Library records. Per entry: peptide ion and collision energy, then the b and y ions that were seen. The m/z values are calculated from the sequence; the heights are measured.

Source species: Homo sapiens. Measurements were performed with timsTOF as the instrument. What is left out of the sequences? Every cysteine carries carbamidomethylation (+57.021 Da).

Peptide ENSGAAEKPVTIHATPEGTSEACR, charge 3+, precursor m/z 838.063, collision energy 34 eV
MZ 455.190 INT 1000 (y8(2+))
MZ 599.309 INT 730 (b12(2+))
MZ 658.288 INT 421 (y12(2+))
MZ 659.263 INT 534 (b7)
MZ 667.839 INT 500 (b13(2+))
MZ 703.357 INT 635 (b14(2+))
MZ 714.830 INT 421 (y13(2+))
MZ 753.881 INT 472 (b15(2+))
MZ 780.331 INT 298 (y7)
MZ 863.415 INT 472 (y16(2+))
MZ 927.462 INT 421 (y17(2+))
MZ 991.984 INT 702 (y18(2+))
MZ 1006.426 INT 315 (y9)
MZ 1027.502 INT 500 (y19(2+))
MZ 1063.021 INT 506 (y20(2+))
MZ 1084.527 INT 169 (b11)
MZ 1107.474 INT 326 (y10)
MZ 1178.511 INT 382 (y11)
MZ 1197.611 INT 225 (b12)

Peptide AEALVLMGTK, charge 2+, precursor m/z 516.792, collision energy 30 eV
MZ 201.087 INT 458 (b2)
MZ 272.124 INT 505 (b3)
MZ 305.182 INT 349 (y3)
MZ 385.208 INT 542 (b4)
MZ 436.222 INT 552 (y4)
MZ 549.307 INT 1000 (y5)
MZ 597.361 INT 250 (b6)
MZ 648.375 INT 528 (y6)
MZ 761.459 INT 708 (y7)
MZ 832.496 INT 533 (y8)
MZ 961.539 INT 264 (y9)

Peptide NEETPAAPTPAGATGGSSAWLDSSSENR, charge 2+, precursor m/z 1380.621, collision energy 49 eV
MZ 505.237 INT 899 (y4)
MZ 679.301 INT 583 (y6)
MZ 713.310 INT 1000 (b7)
MZ 1079.500 INT 418 (b11)
MZ 1164.528 INT 975 (y10)
MZ 1395.614 INT 468 (y13)

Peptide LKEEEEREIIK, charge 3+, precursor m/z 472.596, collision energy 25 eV
MZ 522.254 INT 605 (b8(2+))
MZ 578.796 INT 204 (b9(2+))
MZ 587.801 INT 1000 (y9(2+))
MZ 651.849 INT 578 (y10(2+))
MZ 787.467 INT 296 (y6)
MZ 916.510 INT 796 (y7)
MZ 1174.595 INT 232 (y9)

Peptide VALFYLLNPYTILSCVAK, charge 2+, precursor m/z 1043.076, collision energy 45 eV
MZ 594.329 INT 594 (b5)
MZ 677.365 INT 832 (y6)
MZ 707.413 INT 406 (b6)
MZ 820.497 INT 1000 (b7)
MZ 934.540 INT 346 (b8)
MZ 1151.613 INT 644 (y10)
MZ 1265.656 INT 911 (y11)

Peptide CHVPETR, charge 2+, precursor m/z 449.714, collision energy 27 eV
MZ 276.167 INT 577 (y2)
MZ 298.097 INT 637 (b2)
MZ 397.165 INT 560 (b3)
MZ 405.209 INT 310 (y3)
MZ 502.262 INT 792 (y4)
MZ 601.330 INT 1000 (y5)
MZ 623.261 INT 411 (b5)
MZ 738.389 INT 583 (y6)

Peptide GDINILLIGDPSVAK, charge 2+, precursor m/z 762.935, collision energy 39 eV
MZ 218.150 INT 106 (y2)
MZ 286.140 INT 110 (b3)
MZ 317.218 INT 86 (y3)
MZ 400.183 INT 371 (b4)
MZ 404.250 INT 43 (y4)
MZ 501.303 INT 683 (y5)
MZ 513.267 INT 553 (b5)
MZ 616.330 INT 136 (y6)
MZ 626.351 INT 379 (b6)
MZ 673.352 INT 1000 (y7)
MZ 739.435 INT 420 (b7)
MZ 786.436 INT 833 (y8)
MZ 852.519 INT 77 (b8)
MZ 899.520 INT 730 (y9)
MZ 909.540 INT 33 (b9)
MZ 1012.604 INT 727 (y10)
MZ 1024.567 INT 28 (b10)
MZ 1121.620 INT 27 (b11)
MZ 1125.688 INT 114 (y11)
MZ 1208.652 INT 27 (b12)
MZ 1239.731 INT 53 (y12)
MZ 1352.815 INT 45 (y13)
MZ 1378.758 INT 19 (b14)

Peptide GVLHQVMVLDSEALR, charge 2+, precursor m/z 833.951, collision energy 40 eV
MZ 535.299 INT 322 (b5)
MZ 634.367 INT 878 (b6)
MZ 690.342 INT 461 (y6)
MZ 1033.535 INT 1000 (y9)
MZ 1132.603 INT 313 (y10)

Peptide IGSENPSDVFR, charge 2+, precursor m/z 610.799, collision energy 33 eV
MZ 258.145 INT 115 (b3)
MZ 387.187 INT 143 (b4)
MZ 421.256 INT 234 (y3)
MZ 501.230 INT 163 (b5)
MZ 598.283 INT 53 (b6)
MZ 623.315 INT 169 (y5)
MZ 720.367 INT 1000 (y6)
MZ 800.342 INT 113 (b8)
MZ 834.410 INT 177 (y7)
MZ 963.453 INT 144 (y8)
MZ 1050.485 INT 192 (y9)
MZ 1107.506 INT 140 (y10)

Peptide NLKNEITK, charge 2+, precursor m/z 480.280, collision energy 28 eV
MZ 248.160 INT 375 (y2)
MZ 356.229 INT 163 (b3)
MZ 361.245 INT 294 (y3)
MZ 470.272 INT 320 (b4)
MZ 490.287 INT 108 (y4)
MZ 599.315 INT 455 (b5)
MZ 604.330 INT 1000 (y5)
MZ 712.399 INT 210 (b6)
MZ 732.425 INT 726 (y6)
MZ 813.446 INT 104 (b7)
MZ 845.509 INT 285 (y7)

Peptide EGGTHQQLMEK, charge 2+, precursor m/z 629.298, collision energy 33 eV
MZ 244.093 INT 689 (b3)
MZ 276.155 INT 1000 (y2)
MZ 407.196 INT 609 (y3)
MZ 482.199 INT 348 (b5)
MZ 520.280 INT 509 (y4)
MZ 610.258 INT 509 (b6)
MZ 648.339 INT 546 (y5)
MZ 738.317 INT 826 (b7)
MZ 776.397 INT 646 (y6)
MZ 851.401 INT 751 (b8)
MZ 913.456 INT 348 (y7)
MZ 982.441 INT 516 (b9)
MZ 1014.504 INT 385 (y8)
MZ 1071.525 INT 211 (y9)
MZ 1111.484 INT 466 (b10)

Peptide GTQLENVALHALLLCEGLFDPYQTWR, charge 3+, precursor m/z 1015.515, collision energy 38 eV
MZ 361.198 INT 313 (y2)
MZ 377.188 INT 390 (y5(2+))
MZ 400.219 INT 405 (b4)
MZ 425.714 INT 323 (y6(2+))
MZ 462.246 INT 482 (y3)
MZ 529.262 INT 215 (b5)
MZ 590.305 INT 359 (y4)
MZ 613.304 INT 513 (y9(2+))
MZ 624.341 INT 1000 (b12(2+))
MZ 643.305 INT 523 (b6)
MZ 680.883 INT 461 (b13(2+))
MZ 706.336 INT 338 (y11(2+))
MZ 737.425 INT 472 (b14(2+))
MZ 742.373 INT 826 (b7)
MZ 786.351 INT 502 (y12(2+))
MZ 817.440 INT 333 (b15(2+))
MZ 842.893 INT 456 (y13(2+))
MZ 850.421 INT 395 (y6)
MZ 881.961 INT 636 (b16(2+))
MZ 910.472 INT 441 (b17(2+))
MZ 926.494 INT 502 (b9)
MZ 955.977 INT 621 (y15(2+))
MZ 965.448 INT 523 (y7)
MZ 967.014 INT 318 (b18(2+))
MZ 1040.548 INT 749 (b19(2+))
MZ 1098.062 INT 415 (b20(2+))
MZ 1112.516 INT 287 (y8)
MZ 1152.086 INT 328 (y19(2+))
MZ 1225.600 INT 185 (y9)
MZ 1228.120 INT 251 (b22(2+))
MZ 1247.674 INT 246 (b12)
MZ 1282.621 INT 149 (y10)
MZ 1323.163 INT 236 (y22(2+))
MZ 1360.758 INT 344 (b13)
MZ 1411.664 INT 195 (y11)
MZ 1435.713 INT 246 (b25(2+))
MZ 1473.842 INT 138 (b14)
MZ 1571.695 INT 328 (y12)